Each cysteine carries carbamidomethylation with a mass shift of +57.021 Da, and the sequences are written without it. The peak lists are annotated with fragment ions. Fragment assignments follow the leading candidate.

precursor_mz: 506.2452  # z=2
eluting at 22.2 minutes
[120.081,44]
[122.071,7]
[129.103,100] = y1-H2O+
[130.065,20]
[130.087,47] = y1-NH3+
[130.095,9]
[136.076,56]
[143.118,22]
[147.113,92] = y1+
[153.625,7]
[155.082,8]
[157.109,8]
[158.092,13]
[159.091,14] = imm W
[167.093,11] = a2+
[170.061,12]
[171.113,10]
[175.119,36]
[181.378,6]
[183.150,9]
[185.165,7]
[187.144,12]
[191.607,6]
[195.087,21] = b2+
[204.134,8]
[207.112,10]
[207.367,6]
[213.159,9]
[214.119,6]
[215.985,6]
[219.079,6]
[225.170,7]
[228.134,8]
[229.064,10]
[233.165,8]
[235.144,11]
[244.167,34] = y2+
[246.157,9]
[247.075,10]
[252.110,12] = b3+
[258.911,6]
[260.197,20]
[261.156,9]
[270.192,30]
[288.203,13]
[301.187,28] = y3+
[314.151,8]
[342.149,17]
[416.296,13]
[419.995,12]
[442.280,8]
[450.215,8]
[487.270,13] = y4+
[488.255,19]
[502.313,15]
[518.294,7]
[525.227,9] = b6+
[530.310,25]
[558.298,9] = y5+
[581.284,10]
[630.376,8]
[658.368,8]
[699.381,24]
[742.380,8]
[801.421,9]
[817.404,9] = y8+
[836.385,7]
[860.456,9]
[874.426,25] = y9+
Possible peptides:
* HGGMAAWGPK 0.99
Mods: none | Chemical formula: C45H66N14O11S | Monoisotopic mass: 1010.4756 Da | Precursor error: +0.2 ppm | Cleavages seen: 8 of 9

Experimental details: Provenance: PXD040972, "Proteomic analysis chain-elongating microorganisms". Sample details: organism: Clostridium kluyveri-dominated enrichment culture; material: cell pellet; medium: mineral medium. Proteolysis: trypsin. Fragment spectra were generated by HCD and measured on Q Exactive.